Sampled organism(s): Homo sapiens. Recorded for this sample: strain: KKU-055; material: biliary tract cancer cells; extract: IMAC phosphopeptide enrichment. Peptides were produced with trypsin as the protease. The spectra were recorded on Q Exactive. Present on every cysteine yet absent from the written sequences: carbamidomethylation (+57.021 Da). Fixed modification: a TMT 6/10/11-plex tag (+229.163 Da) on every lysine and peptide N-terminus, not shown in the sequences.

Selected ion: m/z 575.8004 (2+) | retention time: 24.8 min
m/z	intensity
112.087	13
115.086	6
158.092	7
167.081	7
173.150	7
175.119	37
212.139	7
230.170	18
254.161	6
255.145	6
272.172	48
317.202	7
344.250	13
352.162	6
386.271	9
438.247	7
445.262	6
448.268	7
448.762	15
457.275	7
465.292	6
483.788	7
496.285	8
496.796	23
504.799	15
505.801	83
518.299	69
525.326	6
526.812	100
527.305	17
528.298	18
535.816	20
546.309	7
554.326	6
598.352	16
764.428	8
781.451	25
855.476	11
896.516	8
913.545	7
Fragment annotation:
m/z 175.12: y1
m/z 272.17: y2
m/z 386.27: b1
m/z 158.09: y1-NH3
m/z 254.16: y2-H2O
m/z 255.15: y2-NH3
m/z 438.25: y4-H3PO4
m/z 598.35: b3-NH3
m/z 781.45: b5-H3PO4
m/z 526.81: p-H3PO4^2
m/z 112.09: imm(R-NH3)
m/z 230.17: tag ion
Peptide matches:
#1 RQTPS(+79.97)PR - confident
Modified residues: phosphorylation on S5
Elemental formula: C42[13C]4H81N15[15N]O16P
Precursor mass error: +0.3 ppm
Intensity explained: 42%
Source protein: Genetic suppressor element 1 (GSE1, Q14687)
Protein positions: 836-842
Neutral mass: 1149.586 Da